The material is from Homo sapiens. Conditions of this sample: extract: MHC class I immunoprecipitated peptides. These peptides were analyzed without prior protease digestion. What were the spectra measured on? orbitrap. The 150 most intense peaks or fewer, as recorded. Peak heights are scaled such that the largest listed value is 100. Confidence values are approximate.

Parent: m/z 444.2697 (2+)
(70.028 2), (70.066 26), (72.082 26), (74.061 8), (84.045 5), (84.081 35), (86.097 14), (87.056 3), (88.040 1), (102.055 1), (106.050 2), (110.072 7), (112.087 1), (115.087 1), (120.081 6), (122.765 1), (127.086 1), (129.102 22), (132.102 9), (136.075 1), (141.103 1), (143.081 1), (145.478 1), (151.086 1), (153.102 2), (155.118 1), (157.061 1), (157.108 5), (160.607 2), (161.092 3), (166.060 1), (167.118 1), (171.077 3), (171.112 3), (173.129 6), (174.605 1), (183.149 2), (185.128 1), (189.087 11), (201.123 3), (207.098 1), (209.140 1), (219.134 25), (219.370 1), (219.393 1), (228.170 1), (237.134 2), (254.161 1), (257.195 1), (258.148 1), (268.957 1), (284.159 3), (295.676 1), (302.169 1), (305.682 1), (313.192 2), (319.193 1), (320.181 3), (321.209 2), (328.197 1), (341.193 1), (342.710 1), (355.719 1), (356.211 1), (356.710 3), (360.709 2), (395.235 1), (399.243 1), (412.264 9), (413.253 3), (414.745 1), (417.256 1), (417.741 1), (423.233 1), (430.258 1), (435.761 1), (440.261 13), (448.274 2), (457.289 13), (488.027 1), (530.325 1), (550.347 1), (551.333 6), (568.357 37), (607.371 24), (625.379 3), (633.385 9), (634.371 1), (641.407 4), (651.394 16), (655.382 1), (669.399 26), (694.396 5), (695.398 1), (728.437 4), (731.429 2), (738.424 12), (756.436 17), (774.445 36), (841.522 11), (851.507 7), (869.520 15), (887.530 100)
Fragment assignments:
- 70.066: P immonium
- 72.082: V immonium
- 74.061: T immonium
- 84.081: K-NH3 immonium
- 86.097: L/I immonium
- 112.087: R-NH3 immonium
- 132.102: y1
- 201.123: y2-H2O
- 219.134: y2
- 237.134: b2-NH3
- 254.161: b2
- 284.159: int(PSV)
- 302.169: y3-H2O
- 320.181: y3
- 341.193: b3
- 412.264: a4
- 423.233: b4-NH3
- 440.261: b4
- 448.274: y4
- 550.347: b5-H2O
- 551.333: b5-NH3
- 568.357: b5
- 634.371: y6
- 641.407: a6
- 651.394: b6-H2O
- 669.399: b6
- 728.437: a7
- 731.429: y7
- 738.424: b7-H2O
- 756.436: b7
- 887.530: precursor
Best candidate: RPSVKTSL
Match confidence: 99%
Other possibilities: none
Elemental formula: C38H70N12O12
Precursor mass error: +1.4 ppm
Share of listed intensity explained: 62%
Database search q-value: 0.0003
Protein match: Kinase D-interacting substrate of 220 kDa (KIDINS220, Q9ULH0)
Taxon: Homo sapiens
Observed mass: 886.525 Da
Order taken from the database: none